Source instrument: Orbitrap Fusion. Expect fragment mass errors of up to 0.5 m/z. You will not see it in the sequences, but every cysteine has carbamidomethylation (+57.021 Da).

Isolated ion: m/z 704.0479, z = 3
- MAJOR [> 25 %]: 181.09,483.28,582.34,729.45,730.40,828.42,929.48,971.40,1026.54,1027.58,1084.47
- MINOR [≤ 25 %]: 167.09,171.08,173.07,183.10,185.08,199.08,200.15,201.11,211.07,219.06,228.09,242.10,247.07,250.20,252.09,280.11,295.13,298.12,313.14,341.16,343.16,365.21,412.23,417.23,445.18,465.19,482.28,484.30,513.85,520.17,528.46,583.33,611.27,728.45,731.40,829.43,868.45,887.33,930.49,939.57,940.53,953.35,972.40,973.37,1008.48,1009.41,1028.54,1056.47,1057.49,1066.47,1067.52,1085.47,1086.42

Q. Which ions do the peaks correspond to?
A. 729.45: y7 | 1026.54: y10 | 483.28: y5 | 582.34: y6 | 828.42: y8 | 1027.58: y10 iso1 | 1084.47: b10 | 730.40: y7 iso1 | 929.48: y9 | 971.40: b9 | 829.43: y8 iso1 | 412.23: y4 | 313.14: y3 | 972.40: b9 iso1 | 1085.47: b10 iso1 | 484.30: y5 iso1 | 583.33: y6 iso1 | 185.08: y1 | 930.49: y9 iso1 | 1066.47: b10-H2O | 242.10: y2 | 513.85: y10^2 | 295.13: y3-H2O | 953.35: b9-H2O | 365.21: y7^2 | 167.09: y1-H2O | 250.20: b2

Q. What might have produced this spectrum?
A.
1. IK(+8.01)AEYEGDGIPTVFVAVAGR(+10.01), 99%

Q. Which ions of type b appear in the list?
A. b2, b9 and b10.

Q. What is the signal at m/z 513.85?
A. Assignment for m/z 513.85: y10^2, i.e. the last 10 residues (PTVFVAVAGR), charge 2+.

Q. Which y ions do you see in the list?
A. y1, y2, y3, y4, y5, y6, y7, y8, y9 and y10.